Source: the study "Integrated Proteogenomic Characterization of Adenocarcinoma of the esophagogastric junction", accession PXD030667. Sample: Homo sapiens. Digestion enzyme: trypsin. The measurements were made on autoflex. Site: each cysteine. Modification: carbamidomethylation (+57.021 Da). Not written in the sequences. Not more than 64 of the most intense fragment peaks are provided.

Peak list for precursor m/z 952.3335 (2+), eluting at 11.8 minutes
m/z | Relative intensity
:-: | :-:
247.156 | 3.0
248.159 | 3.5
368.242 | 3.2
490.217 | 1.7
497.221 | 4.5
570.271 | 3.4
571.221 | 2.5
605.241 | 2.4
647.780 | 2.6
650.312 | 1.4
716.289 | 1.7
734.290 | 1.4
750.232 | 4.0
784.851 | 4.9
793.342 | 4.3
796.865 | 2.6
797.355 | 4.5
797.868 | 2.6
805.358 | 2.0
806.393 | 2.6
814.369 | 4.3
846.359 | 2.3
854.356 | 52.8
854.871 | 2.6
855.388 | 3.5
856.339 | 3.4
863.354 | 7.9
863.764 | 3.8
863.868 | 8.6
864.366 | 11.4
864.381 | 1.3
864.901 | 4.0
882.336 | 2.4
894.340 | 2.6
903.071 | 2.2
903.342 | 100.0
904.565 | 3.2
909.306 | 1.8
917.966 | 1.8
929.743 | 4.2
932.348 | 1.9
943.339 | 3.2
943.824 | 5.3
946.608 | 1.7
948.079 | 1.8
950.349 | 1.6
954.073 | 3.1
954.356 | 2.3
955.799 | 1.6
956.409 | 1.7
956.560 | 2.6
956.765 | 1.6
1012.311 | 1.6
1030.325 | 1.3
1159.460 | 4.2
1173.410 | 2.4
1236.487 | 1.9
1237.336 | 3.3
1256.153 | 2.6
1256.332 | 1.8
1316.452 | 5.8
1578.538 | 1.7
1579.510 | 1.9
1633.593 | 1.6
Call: RAS[Phospho]VRGS[Phospho]S[Phospho]EEDEDAR - more likely than not
Peak identities:
ion	m/z
y4	490.217
y5	605.241
y6	734.290
y7	863.354
y8	1030.325
b5	650.312
y6-H2O	716.289
y8-H3PO4	932.348
y8-H2O	1012.311
y10-NH3	1237.336
y13-H3PO4	1578.538
b7-H2O	856.339
b11-H3PO4	1316.452
precursor-H3PO4++	903.342
precursor-H2O++	943.339
precursor-NH3++	943.824